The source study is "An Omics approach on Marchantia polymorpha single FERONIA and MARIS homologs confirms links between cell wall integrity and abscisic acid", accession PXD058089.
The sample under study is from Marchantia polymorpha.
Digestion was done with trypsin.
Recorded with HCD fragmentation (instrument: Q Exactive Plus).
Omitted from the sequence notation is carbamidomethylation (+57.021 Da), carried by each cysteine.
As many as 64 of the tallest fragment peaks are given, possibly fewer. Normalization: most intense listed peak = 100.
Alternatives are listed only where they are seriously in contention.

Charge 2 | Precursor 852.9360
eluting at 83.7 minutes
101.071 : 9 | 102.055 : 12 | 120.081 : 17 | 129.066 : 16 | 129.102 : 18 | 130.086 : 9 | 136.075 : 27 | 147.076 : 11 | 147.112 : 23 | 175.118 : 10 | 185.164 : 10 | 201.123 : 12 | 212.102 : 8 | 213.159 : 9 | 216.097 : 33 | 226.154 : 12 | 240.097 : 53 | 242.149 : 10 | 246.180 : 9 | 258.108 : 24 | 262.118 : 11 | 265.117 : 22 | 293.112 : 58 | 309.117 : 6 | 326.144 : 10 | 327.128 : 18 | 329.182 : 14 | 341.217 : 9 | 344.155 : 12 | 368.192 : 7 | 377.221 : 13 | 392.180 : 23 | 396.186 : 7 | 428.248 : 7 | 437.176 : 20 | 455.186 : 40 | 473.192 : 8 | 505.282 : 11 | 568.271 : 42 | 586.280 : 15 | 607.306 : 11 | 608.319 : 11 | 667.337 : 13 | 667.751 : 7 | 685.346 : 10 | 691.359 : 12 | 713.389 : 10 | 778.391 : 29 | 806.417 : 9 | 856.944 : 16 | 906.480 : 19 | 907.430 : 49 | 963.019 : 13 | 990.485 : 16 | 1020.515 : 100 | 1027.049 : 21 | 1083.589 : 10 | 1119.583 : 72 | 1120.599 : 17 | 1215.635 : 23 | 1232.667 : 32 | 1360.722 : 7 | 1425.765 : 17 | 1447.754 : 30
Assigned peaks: 147.112 = y1; 246.180 = y2; 377.221 = y3; 505.282 = y4; 691.359 = y5; 778.391 = y6; 907.430 = y7; 1020.515 = y8; 1119.583 = y9; 1232.667 = y10; 1360.722 = y11; 1447.754 = y12; 258.108 = b2; 473.192 = b4; 586.280 = b5; 685.346 = b6; 129.102 = y1-H2O; 130.086 = y1-NH3; 1215.635 = y10-NH3; 608.319 = y10-NH3^2; 240.097 = b2-H2O; 327.128 = b3-H2O; 455.186 = b4-H2O; 568.271 = b5-H2O; 667.337 = b6-H2O; 102.055 = a1; 185.164 = int LV-CO; 213.159 = int LV; 216.097 = int QS; 242.149 = int QL; 326.144 = int QSQ-H2O; 329.182 = int SQL; 341.217 = int QLV; 344.155 = int QSQ; 428.248 = int SQLV; 101.071 = imm Q
Leading candidate: EQSQLVIESWQMVK [0.99]
Modifications: none
Calculated mass: 1703.8553 Da
Precursor error: +1.3 ppm
Bonds covered: 12 of 13
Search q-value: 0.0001
Observed mass: 1703.857 Da
Order not shown by the fragments: E1-Q2